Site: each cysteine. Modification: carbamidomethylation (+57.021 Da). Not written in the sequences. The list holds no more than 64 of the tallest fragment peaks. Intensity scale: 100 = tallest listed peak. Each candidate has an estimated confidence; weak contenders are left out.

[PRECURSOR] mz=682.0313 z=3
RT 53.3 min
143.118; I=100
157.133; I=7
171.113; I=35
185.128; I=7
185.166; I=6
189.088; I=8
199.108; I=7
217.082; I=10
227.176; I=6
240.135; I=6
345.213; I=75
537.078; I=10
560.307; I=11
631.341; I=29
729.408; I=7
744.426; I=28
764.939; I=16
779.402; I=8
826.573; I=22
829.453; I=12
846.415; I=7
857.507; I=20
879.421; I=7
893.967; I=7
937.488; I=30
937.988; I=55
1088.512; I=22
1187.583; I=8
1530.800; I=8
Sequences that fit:
#1 GISEEAVMRDVILASQPTK (confidence 99%)
PTMs: none
Molecular formula: C87H150N24O30S
Calculated monoisotopic mass: 2043.0670 Da
Precursor mass error: +2.5 ppm
Matched intensity: 88%
Neutral mass: 2043.072 Da
Stretches of unproven order: G1-I2, V7-D10, S15-Q16, P17-K19
Ions assigned: {"143.118": "a2", "157.133": "internal-LA-CO", "171.113": "b2", "185.128": "internal-LA", "189.088": "internal-SE-CO", "199.108": "internal-PT", "217.082": "internal-SE", "227.176": "internal-IL", "240.135": "b3-H2O", "345.213": "y3", "560.307": "y5", "631.341": "y6", "729.408": "y13²⁺", "744.426": "y7", "764.939": "y14²⁺", "829.453": "y15²⁺", "857.507": "y8", "893.967": "y16²⁺", "937.488": "y17²⁺", "937.988": "y17²⁺ isotope", "1088.512": "b10", "1187.583": "b11"}

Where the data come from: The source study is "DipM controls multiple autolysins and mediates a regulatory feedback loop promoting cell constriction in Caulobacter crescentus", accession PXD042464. Sample organism: Caulobacter vibrioides. Experimental condition: strain: NA1000 derivative; material: cells; extract: anti-FLAG co-immunoprecipitation after formaldehyde crosslinking. Proteins were cut into peptides with trypsin. The spectra come from Q Exactive Plus, and fragmentation was by HCD.